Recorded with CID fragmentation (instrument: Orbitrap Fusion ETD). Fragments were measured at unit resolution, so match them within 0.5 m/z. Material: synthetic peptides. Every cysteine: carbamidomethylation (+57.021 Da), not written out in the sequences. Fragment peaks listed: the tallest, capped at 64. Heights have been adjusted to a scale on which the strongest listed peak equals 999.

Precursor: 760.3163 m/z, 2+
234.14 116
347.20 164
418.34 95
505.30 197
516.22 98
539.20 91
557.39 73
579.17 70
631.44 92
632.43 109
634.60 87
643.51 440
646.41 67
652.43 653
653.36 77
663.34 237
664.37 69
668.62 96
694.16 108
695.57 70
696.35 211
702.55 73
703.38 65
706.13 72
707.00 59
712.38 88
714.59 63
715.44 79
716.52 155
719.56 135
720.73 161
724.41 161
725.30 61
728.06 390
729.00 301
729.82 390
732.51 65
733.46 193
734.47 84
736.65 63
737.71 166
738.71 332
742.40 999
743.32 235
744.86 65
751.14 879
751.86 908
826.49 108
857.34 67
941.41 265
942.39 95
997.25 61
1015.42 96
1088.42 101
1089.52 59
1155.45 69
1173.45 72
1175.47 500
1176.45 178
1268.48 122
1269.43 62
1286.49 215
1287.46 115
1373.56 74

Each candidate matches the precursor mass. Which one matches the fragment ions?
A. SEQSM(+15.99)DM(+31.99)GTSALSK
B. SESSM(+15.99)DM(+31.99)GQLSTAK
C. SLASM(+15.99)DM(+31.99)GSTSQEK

Choice A, SEQSM(+15.99)DM(+31.99)GTSALSK. Matched b and y ions: 18 for A, 4 for B and 3 for C.

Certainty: highly likely, 90%
What each peak is: [(234.14, "y2"), (347.20, "y3"), (418.34, "y4"), (505.30, "y5"), (579.17, "b5"), (646.41, "y7-NH3"), (652.43, "y12++"), (663.34, "y7"), (664.37, "y7 isotope"), (694.16, "b6"), (751.14, "precursor-H2O++"), (826.49, "y8"), (857.34, "b7"), (941.41, "y9"), (942.39, "y9 isotope"), (997.25, "b9-H2O"), (1015.42, "b9"), (1088.42, "y10"), (1089.52, "y10 isotope"), (1155.45, "b11-H2O"), (1173.45, "b11"), (1175.47, "y11"), (1176.45, "y11 isotope"), (1268.48, "b12-H2O"), (1286.49, "b12"), (1287.46, "b12 isotope"), (1373.56, "b13")]